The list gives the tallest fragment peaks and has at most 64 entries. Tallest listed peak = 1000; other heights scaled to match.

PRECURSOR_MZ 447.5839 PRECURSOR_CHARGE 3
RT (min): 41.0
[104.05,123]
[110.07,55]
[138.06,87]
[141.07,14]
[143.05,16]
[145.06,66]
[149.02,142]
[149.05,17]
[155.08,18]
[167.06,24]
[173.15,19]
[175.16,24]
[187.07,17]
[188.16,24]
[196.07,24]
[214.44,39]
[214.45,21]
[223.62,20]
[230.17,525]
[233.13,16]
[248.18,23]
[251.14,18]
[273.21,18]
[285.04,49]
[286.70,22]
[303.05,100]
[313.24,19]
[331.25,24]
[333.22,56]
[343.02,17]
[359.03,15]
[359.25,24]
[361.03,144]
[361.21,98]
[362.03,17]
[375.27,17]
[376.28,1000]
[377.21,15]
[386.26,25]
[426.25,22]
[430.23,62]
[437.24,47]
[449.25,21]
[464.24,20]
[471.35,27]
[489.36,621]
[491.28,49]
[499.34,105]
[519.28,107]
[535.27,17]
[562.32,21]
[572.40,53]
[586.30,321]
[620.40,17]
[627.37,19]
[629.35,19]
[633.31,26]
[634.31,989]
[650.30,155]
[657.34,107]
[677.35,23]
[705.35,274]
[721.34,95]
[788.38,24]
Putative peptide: (+229.16)-M(+15.99)SADAMLK(+229.16)
Certainty: about even
Runners-up: (+229.16)-MSADAM(+15.99)LK(+229.16) - about even
Protein's organism: Mus musculus
Precursor neutral mass: 1339.730 Da
Labelled peaks, assuming the first: immonium M = 104.05, tag ion = 230.17, y1-NH3 = 359.25, y1 = 376.28, b1 = 377.21, precursor-CH4SO+++ = 426.25, b2 = 464.24, y2-H2O = 471.35, y2 = 489.36, b3 = 535.27, b4-CH4SO = 586.30, y3 = 620.40, b4 = 650.30, b5-CH4SO = 657.34, b5 = 721.34, b6-CH4SO = 788.38

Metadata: Derived from Mus musculus. The sample: material: skeletal muscle. Digestion was done with trypsin. Source instrument: Q Exactive HF.